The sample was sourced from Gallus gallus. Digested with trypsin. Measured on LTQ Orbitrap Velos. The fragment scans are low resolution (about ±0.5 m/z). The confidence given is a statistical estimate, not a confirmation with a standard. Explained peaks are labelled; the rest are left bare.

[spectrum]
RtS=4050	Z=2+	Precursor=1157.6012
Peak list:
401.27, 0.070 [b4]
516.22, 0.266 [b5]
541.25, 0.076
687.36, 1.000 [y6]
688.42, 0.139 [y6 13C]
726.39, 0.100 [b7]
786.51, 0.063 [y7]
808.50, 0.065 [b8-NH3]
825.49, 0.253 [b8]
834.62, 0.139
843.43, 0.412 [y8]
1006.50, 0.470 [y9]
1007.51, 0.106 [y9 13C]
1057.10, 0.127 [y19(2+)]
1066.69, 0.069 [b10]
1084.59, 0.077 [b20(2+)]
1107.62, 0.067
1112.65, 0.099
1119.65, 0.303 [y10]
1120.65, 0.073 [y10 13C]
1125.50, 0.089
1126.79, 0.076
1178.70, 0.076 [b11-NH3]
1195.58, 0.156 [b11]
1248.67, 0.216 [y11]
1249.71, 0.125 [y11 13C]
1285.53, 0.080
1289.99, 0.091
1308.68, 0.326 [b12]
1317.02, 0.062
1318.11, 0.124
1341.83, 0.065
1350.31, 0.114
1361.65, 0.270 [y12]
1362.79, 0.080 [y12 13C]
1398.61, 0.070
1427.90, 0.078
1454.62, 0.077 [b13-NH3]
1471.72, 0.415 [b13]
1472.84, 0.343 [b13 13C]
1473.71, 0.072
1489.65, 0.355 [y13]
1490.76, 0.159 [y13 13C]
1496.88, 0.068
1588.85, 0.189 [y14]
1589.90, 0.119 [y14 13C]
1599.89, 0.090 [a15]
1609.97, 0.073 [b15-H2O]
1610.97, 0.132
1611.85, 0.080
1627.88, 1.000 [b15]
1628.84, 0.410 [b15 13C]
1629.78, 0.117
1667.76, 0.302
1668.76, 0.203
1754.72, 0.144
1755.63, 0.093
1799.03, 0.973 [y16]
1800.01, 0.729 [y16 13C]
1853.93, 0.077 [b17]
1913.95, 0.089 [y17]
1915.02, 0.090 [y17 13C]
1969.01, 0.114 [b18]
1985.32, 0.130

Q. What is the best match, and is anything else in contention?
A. SNKADPLVQLEIYGVPEDQAK, near certain, 99%

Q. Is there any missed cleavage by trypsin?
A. 1 missed, following K3.

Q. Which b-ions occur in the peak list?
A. b4, b5, b7, b8, b10, b11, b12, b13, b15, b17, b18 and b20.

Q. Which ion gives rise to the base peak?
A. m/z 687.36: y6, the last 6 residues (PEDQAK), charge 1+.

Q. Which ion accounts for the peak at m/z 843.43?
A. The signal at m/z 843.43 corresponds to y8, namely the last 8 residues (GVPEDQAK), charge 1+.